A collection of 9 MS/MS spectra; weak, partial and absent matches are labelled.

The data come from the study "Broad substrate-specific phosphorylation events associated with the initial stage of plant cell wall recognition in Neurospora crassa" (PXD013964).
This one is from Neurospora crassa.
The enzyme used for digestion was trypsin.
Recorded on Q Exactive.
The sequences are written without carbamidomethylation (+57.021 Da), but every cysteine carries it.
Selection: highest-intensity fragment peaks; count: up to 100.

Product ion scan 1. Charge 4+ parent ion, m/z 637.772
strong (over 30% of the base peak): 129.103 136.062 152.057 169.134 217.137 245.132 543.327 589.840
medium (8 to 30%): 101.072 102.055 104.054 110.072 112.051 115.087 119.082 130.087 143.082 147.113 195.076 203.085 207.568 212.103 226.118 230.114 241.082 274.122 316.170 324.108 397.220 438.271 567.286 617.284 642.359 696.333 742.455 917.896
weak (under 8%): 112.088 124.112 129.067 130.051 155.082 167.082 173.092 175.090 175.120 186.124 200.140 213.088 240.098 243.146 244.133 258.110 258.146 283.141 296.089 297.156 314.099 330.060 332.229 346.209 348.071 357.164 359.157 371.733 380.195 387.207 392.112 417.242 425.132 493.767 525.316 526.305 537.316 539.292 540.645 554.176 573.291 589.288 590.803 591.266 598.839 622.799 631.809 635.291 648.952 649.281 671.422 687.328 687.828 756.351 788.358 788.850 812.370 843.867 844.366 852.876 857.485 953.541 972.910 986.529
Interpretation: LMAATQEES(+79.97)DEEM(+15.99)EDAKPNGKK isolated at M+1 (0.95)
Theoretical neutral mass: 2546.0554 Da
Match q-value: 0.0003
Ions assigned:
ion	m/z
y_1+	147.113
y_3+	332.229
y_5+	543.327
y_6+	671.422
y_7+	742.455
y_7++	371.733
y_8+	857.485
y_9+	986.529
y_9++	493.767
y_10++	567.286
y_11++	631.809
y_12++	696.333
b_2+	245.132
b_3+	316.170
b_4+	387.207
y_1-H2O+	129.103
y_1-NH3+	130.087
y_5-NH3+	526.305
y_11-H2O++	622.799
y_12-H2O++	687.328
y_14-H3PO4++	788.358
y_15-H3PO4++	852.876
a_2+	217.137
internal MAA	274.122
internal TQE	359.157
internal M(+15.99)ED	392.112
internal KPNG	397.220
imm. Q	101.072
imm. E	102.055
imm. M	104.054
y_12-H2O++ M+1	687.828

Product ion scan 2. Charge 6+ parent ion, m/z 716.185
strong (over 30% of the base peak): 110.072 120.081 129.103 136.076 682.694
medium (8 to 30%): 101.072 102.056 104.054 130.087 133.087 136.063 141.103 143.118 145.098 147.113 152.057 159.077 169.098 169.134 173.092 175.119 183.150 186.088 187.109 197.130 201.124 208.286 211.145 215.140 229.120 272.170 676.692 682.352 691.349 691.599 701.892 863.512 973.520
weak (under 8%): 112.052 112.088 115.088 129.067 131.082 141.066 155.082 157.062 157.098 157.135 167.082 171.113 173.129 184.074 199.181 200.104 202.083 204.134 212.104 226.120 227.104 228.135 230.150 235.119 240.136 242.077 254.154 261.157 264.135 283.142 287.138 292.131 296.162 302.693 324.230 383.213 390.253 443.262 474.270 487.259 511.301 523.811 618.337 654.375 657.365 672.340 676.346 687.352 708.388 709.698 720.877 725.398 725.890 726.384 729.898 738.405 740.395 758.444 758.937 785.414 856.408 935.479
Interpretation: LDGKFDDNAS(+79.97)VDSGFASANSSTANLPLISLTKPHLDHLNK isolated at M+2 (0.15); or LDGKFDDNASVDSGFAS(+79.97)ANSSTANLPLISLTKPHLDHLNK isolated at M+2 (0.10); or LDGKFDDNASVDS(+79.97)GFASANSSTANLPLISLTKPHLDHLNK isolated at M+2 (0.10); or LDGKFDDNASVDSGFASANS(+79.97)STANLPLISLTKPHLDHLNK isolated at M+2 (0.10)
The fragments leave the site open.
Ions assigned for the leading candidate:
ion	m/z
y_1+	147.113
y_2+	261.157
y_2++	131.082
y_4+	511.301
y_8+	973.520
y_8++	487.259
y_12++	701.892
y_13++	758.444
y_15++	863.512
b_2+	229.120
y_1-H2O+	129.103
y_1-NH3+	130.087
a_2+	201.124
internal TAN	287.138
internal SGF	292.131
internal LPL	324.230
imm. H	110.072
imm. F	120.081

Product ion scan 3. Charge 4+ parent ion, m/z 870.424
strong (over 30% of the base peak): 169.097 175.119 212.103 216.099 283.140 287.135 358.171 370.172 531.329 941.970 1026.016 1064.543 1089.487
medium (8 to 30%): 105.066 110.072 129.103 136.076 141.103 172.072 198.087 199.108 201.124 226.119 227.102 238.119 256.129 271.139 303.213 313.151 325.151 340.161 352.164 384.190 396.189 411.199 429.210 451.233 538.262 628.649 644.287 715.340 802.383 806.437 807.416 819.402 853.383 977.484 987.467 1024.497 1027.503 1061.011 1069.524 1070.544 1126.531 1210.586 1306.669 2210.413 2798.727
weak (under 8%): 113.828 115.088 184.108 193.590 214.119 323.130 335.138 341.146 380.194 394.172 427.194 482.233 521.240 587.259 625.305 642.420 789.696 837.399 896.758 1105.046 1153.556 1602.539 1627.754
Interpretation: SQAAAASGASSPAPNASPAPASSAYNKPYTGDVEKR isolated at M+2 (0.95)
Theoretical neutral mass: 3475.6604 Da
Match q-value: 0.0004
Ions assigned:
ion	m/z
y_1+	175.119
y_2+	303.213
y_4+	531.329
y_9+	1064.543
y_11+	1306.669
y_17++	941.970
y_18++	977.484
y_19++	1026.016
y_20++	1069.524
y_21++	1105.046
y_23++	1210.586
b_2+	216.099
b_3+	287.135
b_4+	358.171
b_5+	429.210
b_8+	644.287
b_9+	715.340
b_10+	802.383
y_20-NH3++	1061.011
y_22-NH3++	1153.556
b_2-H2O+	198.087
b_4-H2O+	340.161
b_4-NH3+	341.146
b_5-H2O+	411.199
b_6-H2O+	482.233
internal PA-CO	141.103
internal PA	169.097
internal PN-CO	184.108
internal PN	212.103
internal AAA	214.119
internal SPA-H2O	238.119
internal SPA	256.129
internal QAA	271.139
internal APN	283.140
internal PNAS	370.172
internal PAPN	380.194
internal PAPNA	451.233
internal PAPNAS	538.262
imm. Y	136.076

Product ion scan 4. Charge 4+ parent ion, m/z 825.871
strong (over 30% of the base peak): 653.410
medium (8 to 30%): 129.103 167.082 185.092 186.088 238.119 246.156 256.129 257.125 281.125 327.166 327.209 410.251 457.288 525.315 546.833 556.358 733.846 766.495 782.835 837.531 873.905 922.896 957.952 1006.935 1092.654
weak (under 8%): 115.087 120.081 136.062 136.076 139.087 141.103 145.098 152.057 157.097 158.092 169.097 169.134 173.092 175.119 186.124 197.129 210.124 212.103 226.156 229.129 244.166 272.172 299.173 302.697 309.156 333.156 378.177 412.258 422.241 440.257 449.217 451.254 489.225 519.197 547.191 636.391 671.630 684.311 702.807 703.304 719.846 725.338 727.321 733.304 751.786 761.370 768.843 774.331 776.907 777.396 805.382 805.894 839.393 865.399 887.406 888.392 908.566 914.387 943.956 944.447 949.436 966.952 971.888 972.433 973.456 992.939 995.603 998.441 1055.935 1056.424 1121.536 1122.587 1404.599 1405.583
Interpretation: NSMRPATES(+79.97)REGS(+79.97)VPNS(+79.97)PAPSAALPVGRPK (0.70); or NSMRPAT(+79.97)ESREGS(+79.97)VPNS(+79.97)PAPSAALPVGRPK (0.10); or NSMRPAT(+79.97)ES(+79.97)REGSVPNS(+79.97)PAPSAALPVGRPK (0.05)
The fragments leave the site open.
Ions assigned for the leading candidate:
ion	m/z
y_2+	244.166
y_4+	457.288
y_5+	556.358
y_5+++	186.124
y_6+	653.410
y_6++	327.209
y_7+	766.495
y_8+	837.531
y_9+	908.566
y_10+	995.603
y_11+	1092.654
y_11++	546.833
b_4+	489.225
b_8+	887.406
y_1-H2O+	129.103
y_2-H2O+	226.156
y_18-H2O++	943.956
y_18-NH3++	944.447
b_9-NH3++	519.197
b_13-H3PO4++	733.304
b_14-H3PO4++	782.835
b_17-H3PO4++	971.888
b_19-H3PO4++	1055.935
internal APS-H2O	238.119
internal APS	256.129
internal APSA	327.166
internal PVGR	410.251
internal PNS(+79.97)PA	547.191

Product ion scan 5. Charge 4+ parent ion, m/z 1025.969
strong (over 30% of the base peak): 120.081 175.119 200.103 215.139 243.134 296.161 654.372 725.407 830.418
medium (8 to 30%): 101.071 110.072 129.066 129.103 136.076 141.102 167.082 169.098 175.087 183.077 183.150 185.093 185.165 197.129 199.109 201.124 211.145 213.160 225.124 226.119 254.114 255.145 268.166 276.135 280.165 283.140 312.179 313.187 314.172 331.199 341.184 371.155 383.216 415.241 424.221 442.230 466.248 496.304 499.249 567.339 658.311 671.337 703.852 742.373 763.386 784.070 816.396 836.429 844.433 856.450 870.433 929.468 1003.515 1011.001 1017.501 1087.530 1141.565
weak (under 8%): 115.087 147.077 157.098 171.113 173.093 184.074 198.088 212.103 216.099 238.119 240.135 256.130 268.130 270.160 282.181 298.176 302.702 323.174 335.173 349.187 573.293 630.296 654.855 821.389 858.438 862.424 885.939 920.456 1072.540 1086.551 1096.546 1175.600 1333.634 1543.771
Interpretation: EIAQPTGDKTAAQFSVS(+79.97)PSTFQSPISSSS(+79.97)FMASALAHR isolated at M+1 (0.10); or EIAQPTGDKT(+79.97)AAQFSVSPSTFQSPISSSS(+79.97)FMASALAHR isolated at M+1 (0.10); or EIAQPTGDKTAAQFSVSPSTFQS(+79.97)PISSSS(+79.97)FMASALAHR isolated at M+1 (0.10); or EIAQPT(+79.97)GDKTAAQFSVSPSTFQSPISSSS(+79.97)FMASALAHR isolated at M+1 (0.05)
The fragments leave the site open.
Ions assigned for the leading candidate:
ion	m/z
y_1+	175.119
y_2+	312.179
y_3+	383.216
y_4+	496.304
y_5+	567.339
y_6+	654.372
y_7+	725.407
y_8+	856.450
y_9+	1003.515
y_9+++	335.173
y_15++	821.389
b_2+	243.134
b_3+	314.172
b_4+	442.230
y_10-H3PO4+	1072.540
y_13-H3PO4+	1333.634
y_15-H3PO4+	1543.771
b_2-H2O+	225.124
b_3-H2O+	296.161
b_4-H2O+	424.221
a_2+	215.139
internal PTG-H2O	238.119
internal PTG	256.130
internal SPI-H2O	280.165
internal SPI	298.176
internal IAQ	313.187
internal PTGD	371.155
internal PTGDK	499.249
imm. Q	101.071
imm. H	110.072
imm. F	120.081

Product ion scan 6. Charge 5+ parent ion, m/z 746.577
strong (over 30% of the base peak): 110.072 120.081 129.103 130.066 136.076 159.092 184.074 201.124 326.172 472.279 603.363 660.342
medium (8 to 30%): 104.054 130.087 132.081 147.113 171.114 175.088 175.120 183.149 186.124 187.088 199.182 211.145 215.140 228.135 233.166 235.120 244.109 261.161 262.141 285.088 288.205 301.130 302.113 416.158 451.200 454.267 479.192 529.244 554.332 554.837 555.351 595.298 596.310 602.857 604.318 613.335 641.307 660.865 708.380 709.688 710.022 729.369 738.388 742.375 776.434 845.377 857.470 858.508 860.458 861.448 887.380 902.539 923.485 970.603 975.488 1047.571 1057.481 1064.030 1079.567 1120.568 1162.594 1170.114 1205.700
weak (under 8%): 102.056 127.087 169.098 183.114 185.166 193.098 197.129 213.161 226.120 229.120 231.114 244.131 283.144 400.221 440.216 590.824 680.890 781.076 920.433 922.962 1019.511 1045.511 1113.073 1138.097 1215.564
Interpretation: GKDVNVPFHNVLPM(+15.99)VHPNDLVIGGWDISGMPLDK isolated at M+2 (0.90)
Theoretical neutral mass: 3725.8698 Da
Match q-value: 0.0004
Ions assigned:
ion	m/z
y_1+	147.113
y_2+	262.141
y_4+	472.279
y_6+	660.342
y_8+	860.458
y_9+	975.488
b_2+	186.124
b_4+	400.221
b_6+	613.335
b_11++	604.318
b_12++	660.865
b_19++	1064.030
b_19+++	709.688
b_20++	1120.568
b_21++	1170.114
y_1-H2O+	129.103
y_1-NH3+	130.087
y_2-H2O+	244.131
y_4-H2O+	454.267
y_7-H2O+	729.369
b_2-NH3+	169.098
b_3-H2O+	283.144
b_6-NH3+	596.310
internal IGG	228.135
internal GGW	301.130
internal PLD	326.172
internal GGWD	416.158
internal PNDL	440.216
internal PFHNV	595.298
imm. M	104.054
imm. H	110.072
imm. F	120.081
imm. W	159.092
b_19+++ M+1	710.022

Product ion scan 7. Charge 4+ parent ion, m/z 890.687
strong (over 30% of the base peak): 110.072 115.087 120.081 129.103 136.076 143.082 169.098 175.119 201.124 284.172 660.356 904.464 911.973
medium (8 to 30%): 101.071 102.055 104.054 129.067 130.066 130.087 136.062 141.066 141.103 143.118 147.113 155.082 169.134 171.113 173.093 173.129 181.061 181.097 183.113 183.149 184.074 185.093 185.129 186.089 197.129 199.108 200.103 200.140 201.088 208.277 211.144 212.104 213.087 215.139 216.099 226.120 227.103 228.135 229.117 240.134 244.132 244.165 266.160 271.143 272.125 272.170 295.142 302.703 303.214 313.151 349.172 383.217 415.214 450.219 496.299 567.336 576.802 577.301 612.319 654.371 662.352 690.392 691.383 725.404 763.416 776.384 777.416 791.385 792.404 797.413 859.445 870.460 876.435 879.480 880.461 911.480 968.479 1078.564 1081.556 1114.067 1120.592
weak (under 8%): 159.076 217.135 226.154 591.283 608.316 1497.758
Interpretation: AAEDGVDKLS(+79.97)IAAESSIPAATM(+15.99)LTHLDNIIMHK isolated at M+1 (0.85)
Theoretical neutral mass: 3557.7147 Da
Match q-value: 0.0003
Ions assigned:
ion	m/z
y_1+	147.113
y_2+	284.172
y_3+	415.214
y_7+	870.460
y_9+	1120.592
y_16++	911.480
b_2+	143.082
b_3+	272.125
y_1-H2O+	129.103
y_1-NH3+	130.087
y_2-H2O+	266.160
y_16-CH4SO++	879.480
b_10-H3PO4+	968.479
b_11-H3PO4+	1081.556
b_12-H3PO4++	576.802
b_13-H3PO4++	612.319
b_19-H3PO4++	904.464
a_2+	115.087
a_3+	244.132
internal PAA	240.134
imm. E	102.055
imm. M	104.054
imm. H	110.072
b_12-H3PO4++ M+1	577.301

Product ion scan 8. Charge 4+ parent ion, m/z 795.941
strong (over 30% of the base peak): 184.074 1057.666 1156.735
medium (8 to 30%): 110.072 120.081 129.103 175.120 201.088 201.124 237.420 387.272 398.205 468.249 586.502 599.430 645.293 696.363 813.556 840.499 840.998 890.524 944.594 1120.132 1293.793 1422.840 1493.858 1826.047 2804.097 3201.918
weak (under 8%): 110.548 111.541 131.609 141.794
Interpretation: TNGGITVAEVTGSNVVSVAEHVLMTILVLVR isolated at M+2 (0.35); or TN(+0.98)GGITVAEVTGSNVVSVAEHVLMTILVLVR isolated at M+1 (0.30); or TNGGITVAEVTGSN(+0.98)VVSVAEHVLMTILVLVR isolated at M+1 (0.20)
The 1 Da shift has two readings: isotope or deamidation.
Ions assigned for the leading candidate:
ion	m/z
y_1+	175.120
y_3+	387.272
y_5+	599.430
y_7+	813.556
y_8+	944.594
y_9+	1057.666
y_10+	1156.735
y_11+	1293.793
y_12+	1422.840
y_13+	1493.858
y_15++	840.499
b_8-H2O+	696.363
internal AE	201.088
internal TV	201.124
imm. H	110.072
y_15++ M+1	840.998

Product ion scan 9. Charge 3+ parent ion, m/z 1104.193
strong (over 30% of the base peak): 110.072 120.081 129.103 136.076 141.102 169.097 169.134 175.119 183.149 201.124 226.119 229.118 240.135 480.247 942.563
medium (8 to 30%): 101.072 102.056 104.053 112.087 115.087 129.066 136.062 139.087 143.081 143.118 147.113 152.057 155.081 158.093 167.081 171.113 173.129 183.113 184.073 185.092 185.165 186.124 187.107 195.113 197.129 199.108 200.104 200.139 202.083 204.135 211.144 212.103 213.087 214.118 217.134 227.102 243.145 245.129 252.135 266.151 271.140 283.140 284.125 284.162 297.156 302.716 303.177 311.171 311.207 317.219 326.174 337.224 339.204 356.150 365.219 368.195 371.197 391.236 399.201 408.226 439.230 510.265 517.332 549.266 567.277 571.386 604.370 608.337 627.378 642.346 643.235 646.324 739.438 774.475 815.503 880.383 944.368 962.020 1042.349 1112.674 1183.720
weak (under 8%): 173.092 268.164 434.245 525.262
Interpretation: AM(+15.99)SMHS(+79.97)PGFPGPLDSPVSSFAGLPAGLSSLLGK isolated at M+2 (0.65); or AMS(+79.97)M(+15.99)HSPGFPGPLDSPVSSFAGLPAGLSSLLGK isolated at M+2 (0.15); or AM(+15.99)S(+79.97)MHSPGFPGPLDSPVSSFAGLPAGLSSLLGK isolated at M+2 (0.05)
The fragments leave the site open.
Ions assigned for the leading candidate:
ion	m/z
y_1+	147.113
y_2+	204.135
y_3+	317.219
y_5+	517.332
y_6+	604.370
y_8+	774.475
y_10+	942.563
y_12+	1112.674
y_13+	1183.720
b_9+	1042.349
y_1-H2O+	129.103
y_2-H2O+	186.124
y_2-NH3+	187.107
b_2-CH4SO+	155.081
b_6-H3PO4+	643.235
b_9-H3PO4+	944.368
internal PAG	226.119
internal PGP	252.135
internal SPV-H2O	266.151
internal GPL	268.164
internal SPV	284.162
internal PLD	326.174
internal AGLP	339.204
internal PGPL	365.219
internal PGFP	399.201
internal PGPLD	480.247
internal PGPLDS	567.277
imm. M	104.053
imm. H	110.072
imm. F	120.081